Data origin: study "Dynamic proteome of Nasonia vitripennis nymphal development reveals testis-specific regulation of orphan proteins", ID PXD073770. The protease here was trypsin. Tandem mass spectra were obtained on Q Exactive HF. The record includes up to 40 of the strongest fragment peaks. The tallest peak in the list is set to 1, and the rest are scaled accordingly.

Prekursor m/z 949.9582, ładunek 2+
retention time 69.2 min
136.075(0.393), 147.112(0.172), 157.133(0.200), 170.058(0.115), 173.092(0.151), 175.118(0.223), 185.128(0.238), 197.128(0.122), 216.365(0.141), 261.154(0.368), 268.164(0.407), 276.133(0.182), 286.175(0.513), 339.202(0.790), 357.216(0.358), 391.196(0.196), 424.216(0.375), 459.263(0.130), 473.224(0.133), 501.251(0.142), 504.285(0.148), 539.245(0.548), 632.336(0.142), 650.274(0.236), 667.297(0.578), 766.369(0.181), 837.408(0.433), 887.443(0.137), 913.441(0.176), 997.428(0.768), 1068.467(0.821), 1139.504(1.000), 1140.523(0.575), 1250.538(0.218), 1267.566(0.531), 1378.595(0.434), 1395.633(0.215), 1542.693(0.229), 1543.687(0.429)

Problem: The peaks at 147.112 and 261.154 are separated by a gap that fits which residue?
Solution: Measured gap 114.042 versus residue mass 114.043: a match to asparagine (N).

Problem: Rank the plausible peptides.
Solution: AITAFQQAAC(+57.02)AVQDYNK
Confidence: 0.99

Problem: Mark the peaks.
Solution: 136.075 -> immonium Y | 147.112 -> y1 | 157.133 -> a2 | 173.092 -> internal TA | 185.128 -> b2 | 261.154 -> y2 | 268.164 -> b3-H2O | 276.133 -> internal FQ | 286.175 -> b3 | 339.202 -> b4-H2O | 357.216 -> b4 | 424.216 -> y3 | 504.285 -> b5 | 539.245 -> y4 | 632.336 -> b6 | 650.274 -> y5-NH3 | 667.297 -> y5 | 766.369 -> y6 | 837.408 -> y7 | 997.428 -> y8 | 1068.467 -> y9 | 1139.504 -> y10 | 1250.538 -> y11-NH3 | 1267.566 -> y11 | 1378.595 -> y12-NH3 | 1395.633 -> y12 | 1542.693 -> y13